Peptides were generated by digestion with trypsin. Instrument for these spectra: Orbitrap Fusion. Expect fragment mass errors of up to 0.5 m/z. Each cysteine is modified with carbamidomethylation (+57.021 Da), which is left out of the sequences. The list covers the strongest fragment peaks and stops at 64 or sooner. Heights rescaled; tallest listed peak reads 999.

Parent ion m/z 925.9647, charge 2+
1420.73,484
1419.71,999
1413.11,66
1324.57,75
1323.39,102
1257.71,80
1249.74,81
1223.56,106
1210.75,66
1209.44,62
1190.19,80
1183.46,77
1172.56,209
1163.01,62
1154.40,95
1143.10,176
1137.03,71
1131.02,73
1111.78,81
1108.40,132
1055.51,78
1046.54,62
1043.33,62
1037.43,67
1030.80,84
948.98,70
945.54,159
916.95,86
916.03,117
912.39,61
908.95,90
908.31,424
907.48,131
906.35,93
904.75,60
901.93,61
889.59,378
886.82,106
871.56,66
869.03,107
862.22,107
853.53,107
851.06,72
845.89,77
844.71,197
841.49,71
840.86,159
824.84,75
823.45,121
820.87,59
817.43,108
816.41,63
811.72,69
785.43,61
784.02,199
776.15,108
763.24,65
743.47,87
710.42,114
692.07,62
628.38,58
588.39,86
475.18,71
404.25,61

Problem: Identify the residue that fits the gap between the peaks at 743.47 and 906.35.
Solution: The residue matching the gap of 162.88 is tyrosine (Y), residue mass 163.06.

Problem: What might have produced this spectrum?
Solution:
1. AVNFPVDYEEVLEQAK, 99%

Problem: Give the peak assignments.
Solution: 1419.71 y12, 1420.73 y12 isotope, 784.02 y13^2, 840.86 y14^2, 945.54 y8, 1108.40 y9, 710.42 y12^2, 1223.56 y10, 906.35 b8, 743.47 b7, 588.39 y5, 475.18 y4, 816.41 y7, 404.25 a4, 628.38 b6